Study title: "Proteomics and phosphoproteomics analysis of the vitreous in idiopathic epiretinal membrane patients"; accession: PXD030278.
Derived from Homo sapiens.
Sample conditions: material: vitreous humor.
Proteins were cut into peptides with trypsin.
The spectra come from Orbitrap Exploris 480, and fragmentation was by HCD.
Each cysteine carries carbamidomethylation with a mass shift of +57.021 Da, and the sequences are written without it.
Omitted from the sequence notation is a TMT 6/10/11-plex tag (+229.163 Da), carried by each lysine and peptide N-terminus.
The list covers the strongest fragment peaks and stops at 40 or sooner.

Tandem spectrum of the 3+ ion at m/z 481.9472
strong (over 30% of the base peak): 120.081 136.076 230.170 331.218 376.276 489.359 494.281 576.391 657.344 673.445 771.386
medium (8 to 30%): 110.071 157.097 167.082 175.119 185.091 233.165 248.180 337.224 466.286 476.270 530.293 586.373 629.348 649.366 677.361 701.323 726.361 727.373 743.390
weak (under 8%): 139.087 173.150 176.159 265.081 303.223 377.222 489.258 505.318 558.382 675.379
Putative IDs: {"TYYNPSLK": "near certain"}
Modifications: only the fixed ones; Calculated monoisotopic mass: 1442.8175 Da; Precursor error: +1.6 ppm; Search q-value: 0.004; Observed mass: 1442.820 Da; Residues whose order the peaks leave open: none
Peak labels:
imm. Y 136.076
int PS-CO 157.097
int PS-H2O 167.082
int PS 185.091
whole tag 230.170
a1 303.223
b1 331.218
y4²⁺ 337.224
y1 376.276
a2 466.286
precursor-NH3³⁺ 476.270
y2 489.359
b2 494.281
y3-H2O 558.382
y3 576.391
a3 629.348
b3 657.344
y4 673.445
a4 743.390
b4 771.386